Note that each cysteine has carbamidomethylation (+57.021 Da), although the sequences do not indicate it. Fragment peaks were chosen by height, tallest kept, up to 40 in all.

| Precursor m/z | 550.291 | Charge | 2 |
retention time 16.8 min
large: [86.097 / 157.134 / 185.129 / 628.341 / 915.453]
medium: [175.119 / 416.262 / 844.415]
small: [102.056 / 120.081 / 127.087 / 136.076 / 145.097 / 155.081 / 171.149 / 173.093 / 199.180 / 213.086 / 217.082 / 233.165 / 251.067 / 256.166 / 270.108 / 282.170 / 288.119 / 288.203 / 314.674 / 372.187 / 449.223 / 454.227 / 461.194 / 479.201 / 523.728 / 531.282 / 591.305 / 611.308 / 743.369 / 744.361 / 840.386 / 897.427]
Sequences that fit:
* AIATDPDLQR (99%)
Elemental formula: C46H78N14O17
Calculated monoisotopic mass: 1098.5669 Da
Backbone bonds with an ion: 6 of 9
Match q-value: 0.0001
Source protein: ABC transporter, permease protein (MXAN_2429, Q1D9M4)
Position in protein: 290-299
Organism: Myxococcus xanthus
Observed mass: 1098.567 Da
Peak assignments: Imm-L/I at 86.10, internal-AT-CO at 145.10, internal-AT-H2O at 155.08, a2 at 157.13, internal-AT at 173.09, y1 at 175.12, b2 at 185.13, internal-DP at 213.09, internal-TD at 217.08, b3 at 256.17, internal-ATD-H2O at 270.11, internal-ATD at 288.12, y5^2+ at 314.67, y6^2+ at 372.19, y3 at 416.26, y8-H2O^2+ at 449.22, b5-H2O at 454.23, y5 at 628.34, y6 at 743.37, y7 at 844.42, y8 at 915.45

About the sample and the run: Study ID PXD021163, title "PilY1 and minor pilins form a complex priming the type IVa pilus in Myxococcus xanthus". The analysed material came from Myxococcus xanthus DK 1622. Recorded for this sample: strain: DK1622 derivative. Proteolysis was carried out with trypsin. MS instrument: Q Exactive.